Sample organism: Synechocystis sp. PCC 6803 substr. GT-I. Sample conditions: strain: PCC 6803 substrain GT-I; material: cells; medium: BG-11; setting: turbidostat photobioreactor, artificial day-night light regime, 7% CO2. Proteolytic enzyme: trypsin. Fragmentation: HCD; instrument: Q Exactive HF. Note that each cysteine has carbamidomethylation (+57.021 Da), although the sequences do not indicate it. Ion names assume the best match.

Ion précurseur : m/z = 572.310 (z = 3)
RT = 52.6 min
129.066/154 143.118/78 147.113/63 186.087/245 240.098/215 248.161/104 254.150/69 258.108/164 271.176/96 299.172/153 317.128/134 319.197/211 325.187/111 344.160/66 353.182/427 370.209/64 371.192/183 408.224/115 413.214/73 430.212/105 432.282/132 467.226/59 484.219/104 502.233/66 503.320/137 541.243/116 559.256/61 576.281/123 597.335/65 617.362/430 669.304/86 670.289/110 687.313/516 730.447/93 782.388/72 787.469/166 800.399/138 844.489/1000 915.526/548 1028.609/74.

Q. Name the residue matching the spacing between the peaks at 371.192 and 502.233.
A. A residue mass of 131.040, that of methionine (M), matches the observed gap of 131.041.

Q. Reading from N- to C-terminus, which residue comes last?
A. Lysine, symbol K.

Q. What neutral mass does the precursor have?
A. Subtract 1.00728 from the m/z and multiply the result by 3: 1713.908 Da.

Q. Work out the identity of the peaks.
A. [(129.066, "internal AG"), (147.113, "y1"), (186.087, "internal GQ"), (240.098, "b2-H2O"), (248.161, "y2"), (258.108, "b2"), (299.172, "internal GQI"), (317.128, "internal MGQ"), (319.197, "y3"), (353.182, "b3-H2O"), (370.209, "internal GQIA"), (371.192, "b3"), (430.212, "internal QLMG"), (432.282, "y4"), (484.219, "b4-H2O"), (502.233, "b4"), (503.320, "y5"), (541.243, "b5-H2O"), (559.256, "b5"), (617.362, "y6"), (669.304, "b6-H2O"), (670.289, "b6-NH3"), (687.313, "b6"), (730.447, "y7"), (782.388, "b7-H2O"), (787.469, "y8"), (800.399, "b7"), (844.489, "y9"), (915.526, "y10"), (1028.609, "y11")]

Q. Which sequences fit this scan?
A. EQLMGQIAGGINALATK
How sure: 0.99

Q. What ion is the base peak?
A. What appears at m/z 844.489 is y9, namely the last 9 residues (GGINALATK), charge 1+.

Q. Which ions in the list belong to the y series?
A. y1, y2, y3, y4, y5, y6, y7, y8, y9, y10 and y11.

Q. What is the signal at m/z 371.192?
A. The ion at m/z 371.192 is b3, corresponding to the first 3 residues (EQL), charge 1+.